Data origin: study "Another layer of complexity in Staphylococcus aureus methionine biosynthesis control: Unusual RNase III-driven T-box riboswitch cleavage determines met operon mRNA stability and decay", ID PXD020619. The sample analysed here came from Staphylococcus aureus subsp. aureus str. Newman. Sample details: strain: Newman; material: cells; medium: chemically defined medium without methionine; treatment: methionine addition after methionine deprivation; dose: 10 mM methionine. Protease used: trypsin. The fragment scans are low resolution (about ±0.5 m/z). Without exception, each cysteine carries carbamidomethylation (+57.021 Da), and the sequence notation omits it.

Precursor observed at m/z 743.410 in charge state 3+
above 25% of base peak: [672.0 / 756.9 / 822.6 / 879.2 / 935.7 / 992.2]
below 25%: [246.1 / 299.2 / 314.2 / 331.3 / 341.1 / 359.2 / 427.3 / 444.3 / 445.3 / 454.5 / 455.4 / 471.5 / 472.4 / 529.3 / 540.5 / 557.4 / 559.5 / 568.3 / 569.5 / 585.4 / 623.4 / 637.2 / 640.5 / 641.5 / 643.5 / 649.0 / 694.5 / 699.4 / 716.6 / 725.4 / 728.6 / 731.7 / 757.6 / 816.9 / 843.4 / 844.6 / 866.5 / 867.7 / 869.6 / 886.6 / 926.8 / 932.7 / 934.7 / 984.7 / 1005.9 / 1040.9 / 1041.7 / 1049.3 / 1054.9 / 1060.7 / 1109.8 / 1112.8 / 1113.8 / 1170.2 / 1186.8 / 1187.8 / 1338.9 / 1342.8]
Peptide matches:
- MNIILMGLPGAGKGTQASEIVK (confidence 99%)
Modifications: none
Formula: C97H170N26O29S2
Calculated monoisotopic mass: 2227.2068 Da
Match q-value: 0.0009
Protein match: Adenylate kinase (adk, P65201)
Protein's organism: Staphylococcus aureus
Stretches of unproven order: N2-I4, G7-L8, G10-A11, G14-V21
Peak assignments: 932.7 y_9 | 1060.7 y_10 | 559.5 y_11++ | 623.4 y_13++ | 1342.8 y_14 | 672.0 y_14++ | 756.9 y_16++ | 822.6 y_17++ | 879.2 y_18++ | 1049.3 y_21++ | 472.4 b_4 | 585.4 b_5 | 716.6 b_6 | 886.6 b_8 | 649.0 b_13++ | 1041.7 b_21++ | 568.3 b_5-NH3 | 699.4 b_6-NH3 | 359.2 y_3 or b_3 | 935.7 y_19++ or b_19++ | 992.2 b_20++ or y_20++